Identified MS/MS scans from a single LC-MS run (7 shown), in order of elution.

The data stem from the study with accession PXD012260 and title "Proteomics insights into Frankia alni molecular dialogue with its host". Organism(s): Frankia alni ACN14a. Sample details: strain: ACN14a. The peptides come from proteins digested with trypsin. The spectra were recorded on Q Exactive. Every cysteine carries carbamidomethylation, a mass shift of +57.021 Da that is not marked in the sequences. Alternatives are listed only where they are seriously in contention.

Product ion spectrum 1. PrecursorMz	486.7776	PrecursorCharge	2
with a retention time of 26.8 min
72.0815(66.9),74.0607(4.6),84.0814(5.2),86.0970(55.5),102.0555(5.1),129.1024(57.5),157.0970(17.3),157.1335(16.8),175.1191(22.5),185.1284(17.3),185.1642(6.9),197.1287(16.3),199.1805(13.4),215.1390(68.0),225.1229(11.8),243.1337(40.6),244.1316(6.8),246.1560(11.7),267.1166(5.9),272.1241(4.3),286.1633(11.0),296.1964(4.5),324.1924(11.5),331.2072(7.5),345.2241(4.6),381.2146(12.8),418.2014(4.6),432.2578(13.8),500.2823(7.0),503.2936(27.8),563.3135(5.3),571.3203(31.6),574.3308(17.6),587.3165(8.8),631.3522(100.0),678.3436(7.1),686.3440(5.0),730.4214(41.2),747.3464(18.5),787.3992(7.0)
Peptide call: ELVGAATGVR
Probability: 0.99
Lower-ranked matches: none close
Peak annotations:
72.0815(66.9) (V immonium),74.0607(4.6) (T immonium),84.0814(5.2) (none),86.0970(55.5) (L/I immonium),102.0555(5.1) (a1),129.1024(57.5) (int VG-CO),157.0970(17.3) (int VG),157.1335(16.8) (none),175.1191(22.5) (y1),185.1284(17.3) (none),185.1642(6.9) (none),197.1287(16.3) (none),199.1805(13.4) (none),215.1390(68.0) (a2),225.1229(11.8) (b2-H2O),243.1337(40.6) (b2),244.1316(6.8) (int AAT),246.1560(11.7) (none),267.1166(5.9) (none),272.1241(4.3) (none),286.1633(11.0) (none),296.1964(4.5) (none),324.1924(11.5) (b3-H2O),331.2072(7.5) (y3),345.2241(4.6) (none),381.2146(12.8) (b4-H2O),418.2014(4.6) (none),432.2578(13.8) (y4),500.2823(7.0) (none),503.2936(27.8) (y5),563.3135(5.3) (none),571.3203(31.6) (none),574.3308(17.6) (y6),587.3165(8.8) (none),631.3522(100.0) (y7),678.3436(7.1) (none),686.3440(5.0) (none),730.4214(41.2) (y8),747.3464(18.5) (none),787.3992(7.0) (none)

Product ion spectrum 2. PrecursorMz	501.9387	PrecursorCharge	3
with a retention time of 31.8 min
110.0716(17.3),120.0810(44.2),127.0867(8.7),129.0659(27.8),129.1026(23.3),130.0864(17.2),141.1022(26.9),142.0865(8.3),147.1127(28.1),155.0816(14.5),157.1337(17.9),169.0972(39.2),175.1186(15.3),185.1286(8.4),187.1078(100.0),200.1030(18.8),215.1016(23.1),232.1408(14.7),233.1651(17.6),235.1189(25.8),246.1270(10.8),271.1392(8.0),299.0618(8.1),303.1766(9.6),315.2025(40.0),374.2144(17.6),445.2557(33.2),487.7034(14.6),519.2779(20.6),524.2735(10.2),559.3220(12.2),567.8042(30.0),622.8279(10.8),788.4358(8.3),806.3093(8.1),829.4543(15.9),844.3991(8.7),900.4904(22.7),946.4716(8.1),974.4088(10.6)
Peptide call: GAAAVPHAAEAIAAAGR
Probability: 0.99
Lower-ranked matches: none close
Peak annotations:
110.0716(17.3) (H immonium),120.0810(44.2) (none),127.0867(8.7) (none),129.0659(27.8) (b2),129.1026(23.3) (none),130.0864(17.2) (none),141.1022(26.9) (none),142.0865(8.3) (none),147.1127(28.1) (none),155.0816(14.5) (none),157.1337(17.9) (none),169.0972(39.2) (none),175.1186(15.3) (y1),185.1286(8.4) (none),187.1078(100.0) (none),200.1030(18.8) (b3),215.1016(23.1) (none),232.1408(14.7) (y2),233.1651(17.6) (none),235.1189(25.8) (none),246.1270(10.8) (none),271.1392(8.0) (b4),299.0618(8.1) (none),303.1766(9.6) (y3),315.2025(40.0) (none),374.2144(17.6) (y4),445.2557(33.2) (y5),487.7034(14.6) (none),519.2779(20.6) (y11 2+),524.2735(10.2) (none),559.3220(12.2) (none),567.8042(30.0) (y12 2+),622.8279(10.8) (none),788.4358(8.3) (none),806.3093(8.1) (none),829.4543(15.9) (y9),844.3991(8.7) (none),900.4904(22.7) (y10),946.4716(8.1) (b11),974.4088(10.6) (none)

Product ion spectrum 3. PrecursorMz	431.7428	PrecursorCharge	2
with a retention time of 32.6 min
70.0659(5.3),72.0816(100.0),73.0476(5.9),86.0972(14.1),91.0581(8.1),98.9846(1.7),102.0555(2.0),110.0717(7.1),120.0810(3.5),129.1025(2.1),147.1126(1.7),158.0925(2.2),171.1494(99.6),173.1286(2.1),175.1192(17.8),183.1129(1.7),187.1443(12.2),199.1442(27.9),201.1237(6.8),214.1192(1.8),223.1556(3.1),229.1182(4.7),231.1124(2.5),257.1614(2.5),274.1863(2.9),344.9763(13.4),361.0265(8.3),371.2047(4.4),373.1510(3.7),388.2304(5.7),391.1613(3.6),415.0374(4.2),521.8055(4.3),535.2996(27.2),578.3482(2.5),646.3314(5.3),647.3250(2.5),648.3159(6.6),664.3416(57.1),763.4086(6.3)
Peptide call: VVEFNVR
Probability: 0.99
Lower-ranked matches: none close
Peak annotations:
70.0659(5.3) (none),72.0816(100.0) (V immonium),73.0476(5.9) (none),86.0972(14.1) (none),91.0581(8.1) (none),98.9846(1.7) (none),102.0555(2.0) (E immonium),110.0717(7.1) (none),120.0810(3.5) (F immonium),129.1025(2.1) (none),147.1126(1.7) (none),158.0925(2.2) (y1-NH3),171.1494(99.6) (a2),173.1286(2.1) (none),175.1192(17.8) (y1),183.1129(1.7) (none),187.1443(12.2) (none),199.1442(27.9) (b2),201.1237(6.8) (int VE-CO),214.1192(1.8) (int NV),223.1556(3.1) (none),229.1182(4.7) (int VE),231.1124(2.5) (none),257.1614(2.5) (y2-NH3),274.1863(2.9) (y2),344.9763(13.4) (none),361.0265(8.3) (none),371.2047(4.4) (y3-NH3),373.1510(3.7) (int EFN-H2O),388.2304(5.7) (y3),391.1613(3.6) (int EFN),415.0374(4.2) (none),521.8055(4.3) (none),535.2996(27.2) (y4),578.3482(2.5) (none),646.3314(5.3) (y5-H2O),647.3250(2.5) (none),648.3159(6.6) (none),664.3416(57.1) (y5),763.4086(6.3) (y6)

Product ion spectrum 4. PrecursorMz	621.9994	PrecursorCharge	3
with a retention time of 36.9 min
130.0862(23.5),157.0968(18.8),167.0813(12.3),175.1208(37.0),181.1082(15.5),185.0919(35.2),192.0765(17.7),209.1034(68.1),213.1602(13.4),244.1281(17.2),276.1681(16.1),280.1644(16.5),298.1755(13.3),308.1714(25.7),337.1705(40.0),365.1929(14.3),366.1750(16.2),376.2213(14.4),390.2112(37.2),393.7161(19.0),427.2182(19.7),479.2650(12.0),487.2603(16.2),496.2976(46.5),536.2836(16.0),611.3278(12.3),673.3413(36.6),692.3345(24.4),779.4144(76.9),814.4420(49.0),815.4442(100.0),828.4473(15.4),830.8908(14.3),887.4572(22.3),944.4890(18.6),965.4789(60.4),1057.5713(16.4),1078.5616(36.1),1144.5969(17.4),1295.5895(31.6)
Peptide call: AHVLDHLLGEPADHLAR
Probability: 0.99
Lower-ranked matches: none close
Peak annotations:
130.0862(23.5) (none),157.0968(18.8) (none),167.0813(12.3) (none),175.1208(37.0) (y1),181.1082(15.5) (a2),185.0919(35.2) (none),192.0765(17.7) (none),209.1034(68.1) (b2),213.1602(13.4) (int VL),244.1281(17.2) (none),276.1681(16.1) (none),280.1644(16.5) (none),298.1755(13.3) (none),308.1714(25.7) (b3),337.1705(40.0) (b6 2+),365.1929(14.3) (none),366.1750(16.2) (int LDH),376.2213(14.4) (none),390.2112(37.2) (y7 2+),393.7161(19.0) (b7 2+),427.2182(19.7) (none),479.2650(12.0) (none),487.2603(16.2) (none),496.2976(46.5) (y4),536.2836(16.0) (b5),611.3278(12.3) (y5),673.3413(36.6) (b6),692.3345(24.4) (none),779.4144(76.9) (y7),814.4420(49.0) (none),815.4442(100.0) (none),828.4473(15.4) (y15 2+),830.8908(14.3) (none),887.4572(22.3) (none),944.4890(18.6) (none),965.4789(60.4) (y9),1057.5713(16.4) (none),1078.5616(36.1) (y10),1144.5969(17.4) (none),1295.5895(31.6) (none)

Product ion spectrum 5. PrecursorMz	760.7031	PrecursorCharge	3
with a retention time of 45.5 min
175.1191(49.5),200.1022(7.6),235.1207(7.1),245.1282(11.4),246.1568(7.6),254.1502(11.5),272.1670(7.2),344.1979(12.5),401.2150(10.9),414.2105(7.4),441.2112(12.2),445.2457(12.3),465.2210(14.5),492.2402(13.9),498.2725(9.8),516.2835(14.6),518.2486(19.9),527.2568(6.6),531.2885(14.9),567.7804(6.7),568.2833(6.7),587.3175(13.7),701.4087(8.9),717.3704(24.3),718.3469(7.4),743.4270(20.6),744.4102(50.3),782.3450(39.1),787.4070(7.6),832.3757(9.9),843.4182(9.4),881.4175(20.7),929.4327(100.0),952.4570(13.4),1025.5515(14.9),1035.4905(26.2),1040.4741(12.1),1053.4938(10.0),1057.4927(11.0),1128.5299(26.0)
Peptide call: HPFDDGLVATVAQPDADQVER
Probability: 0.99
Lower-ranked matches: none close
Peak annotations:
175.1191(49.5) (y1),200.1022(7.6) (int AQ),235.1207(7.1) (b2),245.1282(11.4) (int PF),246.1568(7.6) (none),254.1502(11.5) (none),272.1670(7.2) (none),344.1979(12.5) (none),401.2150(10.9) (none),414.2105(7.4) (none),441.2112(12.2) (b8 2+),445.2457(12.3) (none),465.2210(14.5) (y8 2+),492.2402(13.9) (none),498.2725(9.8) (none),516.2835(14.6) (none),518.2486(19.9) (b10-H2O 2+),527.2568(6.6) (b10 2+),531.2885(14.9) (y4),567.7804(6.7) (b11-H2O 2+),568.2833(6.7) (b11-H2O 2+ isotope),587.3175(13.7) (none),701.4087(8.9) (none),717.3704(24.3) (none),718.3469(7.4) (none),743.4270(20.6) (none),744.4102(50.3) (none),782.3450(39.1) (b7),787.4070(7.6) (none),832.3757(9.9) (y7),843.4182(9.4) (none),881.4175(20.7) (b8),929.4327(100.0) (y8),952.4570(13.4) (b9),1025.5515(14.9) (none),1035.4905(26.2) (b10-H2O),1040.4741(12.1) (y9-NH3),1053.4938(10.0) (b10),1057.4927(11.0) (y9),1128.5299(26.0) (y10)

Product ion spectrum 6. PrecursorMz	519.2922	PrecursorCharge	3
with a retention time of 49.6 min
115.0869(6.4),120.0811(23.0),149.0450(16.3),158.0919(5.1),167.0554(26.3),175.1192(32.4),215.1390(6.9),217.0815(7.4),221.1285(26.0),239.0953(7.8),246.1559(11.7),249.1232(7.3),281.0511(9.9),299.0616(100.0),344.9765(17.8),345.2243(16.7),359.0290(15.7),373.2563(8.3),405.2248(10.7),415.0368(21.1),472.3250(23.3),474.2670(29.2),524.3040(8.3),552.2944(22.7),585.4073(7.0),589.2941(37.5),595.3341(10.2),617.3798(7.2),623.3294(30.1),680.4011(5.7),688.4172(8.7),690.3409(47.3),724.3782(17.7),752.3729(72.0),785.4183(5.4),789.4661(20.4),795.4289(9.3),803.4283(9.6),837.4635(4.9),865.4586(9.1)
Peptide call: AAGLTMSGPNAIVVVR
Probability: 0.90
Lower-ranked matches: none close
Peak annotations:
115.0869(6.4) (a2),120.0811(23.0) (none),149.0450(16.3) (none),158.0919(5.1) (y1-NH3),167.0554(26.3) (none),175.1192(32.4) (y1),215.1390(6.9) (none),217.0815(7.4) (none),221.1285(26.0) (none),239.0953(7.8) (none),246.1559(11.7) (none),249.1232(7.3) (none),281.0511(9.9) (none),299.0616(100.0) (none),344.9765(17.8) (none),345.2243(16.7) (none),359.0290(15.7) (none),373.2563(8.3) (y3),405.2248(10.7) (none),415.0368(21.1) (none),472.3250(23.3) (y4),474.2670(29.2) (none),524.3040(8.3) (none),552.2944(22.7) (none),585.4073(7.0) (y5),589.2941(37.5) (none),595.3341(10.2) (none),617.3798(7.2) (none),623.3294(30.1) (none),680.4011(5.7) (none),688.4172(8.7) (none),690.3409(47.3) (none),724.3782(17.7) (none),752.3729(72.0) (none),785.4183(5.4) (none),789.4661(20.4) (none),795.4289(9.3) (none),803.4283(9.6) (none),837.4635(4.9) (none),865.4586(9.1) (none)
Likely also present: RFTFAELTDEVAR [z=3] - y2 (246.1559), y3 (345.2243), b3 (405.2248), y4 (474.2670), b4 (552.2944), y5 (589.2941), b5 (623.3294), y6 (690.3409), b6 (752.3729), y7 (803.4283), b7 (865.4586)

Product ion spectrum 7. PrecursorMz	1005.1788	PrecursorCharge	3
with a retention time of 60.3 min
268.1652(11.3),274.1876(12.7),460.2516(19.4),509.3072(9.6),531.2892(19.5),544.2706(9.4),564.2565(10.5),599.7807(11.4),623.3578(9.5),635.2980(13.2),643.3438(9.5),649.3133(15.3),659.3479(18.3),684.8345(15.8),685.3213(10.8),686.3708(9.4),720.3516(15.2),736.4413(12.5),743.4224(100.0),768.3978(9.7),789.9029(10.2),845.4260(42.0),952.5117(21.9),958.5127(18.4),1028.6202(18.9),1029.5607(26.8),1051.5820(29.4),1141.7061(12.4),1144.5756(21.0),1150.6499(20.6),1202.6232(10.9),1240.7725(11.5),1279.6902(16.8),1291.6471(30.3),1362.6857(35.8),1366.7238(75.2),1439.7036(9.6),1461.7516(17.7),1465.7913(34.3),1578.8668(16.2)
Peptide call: GIPVAAGMAGGSADAAAALVAFDALWQAGLDR
Probability: 0.90
Lower-ranked matches: none close
Peak annotations:
268.1652(11.3) (b3),274.1876(12.7) (none),460.2516(19.4) (y4),509.3072(9.6) (b6),531.2892(19.5) (y5),544.2706(9.4) (none),564.2565(10.5) (none),599.7807(11.4) (none),623.3578(9.5) (none),635.2980(13.2) (none),643.3438(9.5) (none),649.3133(15.3) (none),659.3479(18.3) (y6),684.8345(15.8) (none),685.3213(10.8) (none),686.3708(9.4) (none),720.3516(15.2) (none),736.4413(12.5) (none),743.4224(100.0) (none),768.3978(9.7) (none),789.9029(10.2) (none),845.4260(42.0) (y7),952.5117(21.9) (none),958.5127(18.4) (y8),1028.6202(18.9) (none),1029.5607(26.8) (y9),1051.5820(29.4) (none),1141.7061(12.4) (none),1144.5756(21.0) (y10),1150.6499(20.6) (none),1202.6232(10.9) (none),1240.7725(11.5) (none),1279.6902(16.8) (none),1291.6471(30.3) (y11),1362.6857(35.8) (y12),1366.7238(75.2) (none),1439.7036(9.6) (b18),1461.7516(17.7) (y13),1465.7913(34.3) (none),1578.8668(16.2) (none)